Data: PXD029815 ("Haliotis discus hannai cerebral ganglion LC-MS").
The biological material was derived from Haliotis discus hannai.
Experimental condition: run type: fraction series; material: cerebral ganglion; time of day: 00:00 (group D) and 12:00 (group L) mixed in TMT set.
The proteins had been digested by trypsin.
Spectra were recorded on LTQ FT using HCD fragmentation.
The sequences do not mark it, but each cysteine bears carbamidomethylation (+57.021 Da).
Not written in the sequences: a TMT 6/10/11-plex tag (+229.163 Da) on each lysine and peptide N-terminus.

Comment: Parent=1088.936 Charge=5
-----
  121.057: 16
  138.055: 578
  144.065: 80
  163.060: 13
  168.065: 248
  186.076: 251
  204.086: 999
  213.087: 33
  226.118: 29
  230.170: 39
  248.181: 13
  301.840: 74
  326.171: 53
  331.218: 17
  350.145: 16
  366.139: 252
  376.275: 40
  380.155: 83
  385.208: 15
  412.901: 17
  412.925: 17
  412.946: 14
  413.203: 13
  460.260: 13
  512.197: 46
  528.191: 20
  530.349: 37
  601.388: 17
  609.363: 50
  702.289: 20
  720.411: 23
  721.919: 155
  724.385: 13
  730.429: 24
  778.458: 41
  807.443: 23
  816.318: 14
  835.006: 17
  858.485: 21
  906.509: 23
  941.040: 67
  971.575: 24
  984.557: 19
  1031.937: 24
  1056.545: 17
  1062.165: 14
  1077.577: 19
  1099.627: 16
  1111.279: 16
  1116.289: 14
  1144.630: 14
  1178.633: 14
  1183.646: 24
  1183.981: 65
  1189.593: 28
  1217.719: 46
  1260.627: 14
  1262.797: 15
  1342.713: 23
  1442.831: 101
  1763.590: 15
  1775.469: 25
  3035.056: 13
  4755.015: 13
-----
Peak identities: nothing assigned
Best candidate: no peptide assigned
Precursor neutral mass: 5439.644 Da